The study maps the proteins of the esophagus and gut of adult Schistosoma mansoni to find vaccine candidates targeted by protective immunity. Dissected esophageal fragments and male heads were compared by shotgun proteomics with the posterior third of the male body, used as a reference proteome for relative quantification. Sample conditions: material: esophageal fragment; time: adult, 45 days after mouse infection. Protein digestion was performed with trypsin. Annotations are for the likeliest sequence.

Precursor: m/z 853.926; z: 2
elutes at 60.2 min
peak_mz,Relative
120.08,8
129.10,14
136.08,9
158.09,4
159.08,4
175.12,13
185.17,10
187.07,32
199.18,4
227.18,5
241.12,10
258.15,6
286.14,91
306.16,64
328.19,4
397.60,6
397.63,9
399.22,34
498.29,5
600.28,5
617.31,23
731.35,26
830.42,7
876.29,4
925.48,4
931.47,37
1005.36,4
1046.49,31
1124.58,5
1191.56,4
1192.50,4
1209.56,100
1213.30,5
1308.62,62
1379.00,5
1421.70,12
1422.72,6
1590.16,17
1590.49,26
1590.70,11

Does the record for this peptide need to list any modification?
None.

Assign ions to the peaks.
- 175.12: y1
- 306.16: y2
- 617.31: y5
- 731.35: y6
- 830.42: y7
- 931.47: y8
- 1046.49: y9
- 1209.56: y10
- 1308.62: y11
- 1421.70: y12
- 187.07: b2
- 286.14: b3
- 399.22: b4
- 498.29: b5
- 158.09: y1-17
- 600.28: y5-17
- 159.08: a2
- 258.15: a3
- 136.08: Y immonium

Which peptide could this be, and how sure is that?
DAVIVYDTVNPVDMR
Estimated confidence: high
Also possible: none found